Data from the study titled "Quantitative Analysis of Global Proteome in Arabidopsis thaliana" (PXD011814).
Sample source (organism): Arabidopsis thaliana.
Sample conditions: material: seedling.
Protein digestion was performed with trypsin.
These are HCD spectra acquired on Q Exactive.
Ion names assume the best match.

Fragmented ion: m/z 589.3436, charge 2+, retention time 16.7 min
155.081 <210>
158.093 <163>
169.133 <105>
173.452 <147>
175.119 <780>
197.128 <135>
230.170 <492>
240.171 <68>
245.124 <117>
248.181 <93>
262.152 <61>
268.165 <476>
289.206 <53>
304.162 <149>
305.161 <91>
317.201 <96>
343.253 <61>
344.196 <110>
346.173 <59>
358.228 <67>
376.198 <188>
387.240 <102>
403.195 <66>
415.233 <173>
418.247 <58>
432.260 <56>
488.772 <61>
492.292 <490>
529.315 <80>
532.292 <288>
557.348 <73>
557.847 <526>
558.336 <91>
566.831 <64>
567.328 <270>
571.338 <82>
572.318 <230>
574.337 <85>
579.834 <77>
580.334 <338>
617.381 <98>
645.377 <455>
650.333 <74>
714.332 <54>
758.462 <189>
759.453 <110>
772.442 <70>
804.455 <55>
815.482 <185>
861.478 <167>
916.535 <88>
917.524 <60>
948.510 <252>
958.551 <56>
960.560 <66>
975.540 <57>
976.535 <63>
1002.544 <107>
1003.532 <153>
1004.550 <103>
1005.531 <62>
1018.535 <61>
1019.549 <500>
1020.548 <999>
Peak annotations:
158.093 → y1-NH3
175.119 → y1
230.170 → whole tag
245.124 → y2-NH3
262.152 → y2
289.206 → a1
317.201 → b1
346.173 → y3-NH3
403.195 → y4-NH3
532.292 → b4
580.334 → prec-H2O^2
617.381 → a5
645.377 → b5
758.462 → b6
804.455 → y8
815.482 → b7
861.478 → y9
916.535 → b8
Top candidate: [TMT6plex]-SGGTILGTSR 90%
Modifications: a TMT 6/10/11-plex tag on the N-terminus; Elemental formula: C46[13C]4H89N14[15N]O17; Monoisotopic mass: 1176.6665 Da; Precursor mass error: +5.2 ppm; Bond coverage: 8 of 9